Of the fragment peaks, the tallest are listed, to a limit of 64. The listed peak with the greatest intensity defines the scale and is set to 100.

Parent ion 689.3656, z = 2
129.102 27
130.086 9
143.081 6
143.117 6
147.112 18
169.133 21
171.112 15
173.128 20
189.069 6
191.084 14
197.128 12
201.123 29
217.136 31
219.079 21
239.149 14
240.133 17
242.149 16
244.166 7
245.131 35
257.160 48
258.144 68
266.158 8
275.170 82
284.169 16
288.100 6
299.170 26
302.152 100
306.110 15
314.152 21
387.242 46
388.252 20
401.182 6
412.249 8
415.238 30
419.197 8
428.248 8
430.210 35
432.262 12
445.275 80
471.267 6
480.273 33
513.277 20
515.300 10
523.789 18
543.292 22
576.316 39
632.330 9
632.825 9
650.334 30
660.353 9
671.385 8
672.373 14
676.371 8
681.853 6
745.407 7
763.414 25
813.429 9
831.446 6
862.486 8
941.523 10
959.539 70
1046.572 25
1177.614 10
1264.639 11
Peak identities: {"147.11": "y1", "284.17": "y2", "513.28": "y4", "650.33": "y5", "763.41": "y6", "862.49": "y7", "959.54": "y8", "480.27": "y8++", "1046.57": "y9", "523.79": "y9++", "1177.61": "y10", "1264.64": "y11", "632.83": "y11++", "201.12": "b2", "419.20": "b4", "129.10": "y1-H2O", "130.09": "y1-NH3", "266.16": "y2-H2O", "632.33": "y5-H2O", "745.41": "y6-H2O", "941.52": "y8-H2O", "471.27": "y8-H2O++", "314.15": "b3-H2O", "401.18": "b4-H2O", "173.13": "a2", "288.10": "internal-SMS-H2O", "306.11": "internal-SMS", "676.37": "internal-PVLHTQ"}
Possible peptides: {"ISMSPVLHTQHK": "99%"}
Mods: none
Calculated mass: 1376.7235 Da
Explained intensity: 35%
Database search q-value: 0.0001
Protein: Nuclear pore membrane glycoprotein 210 (Nup210, Q9QY81)
Protein positions: 1379-1390
Neutral mass: 1376.717 Da
Stretches of unproven order: T9-Q10

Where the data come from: Biological source: Mus musculus. Sample details: material: male germ cells; fraction: fraction 5. The digest was prepared with trypsin. Mass spectrometer Q Exactive HF, fragmentation HCD.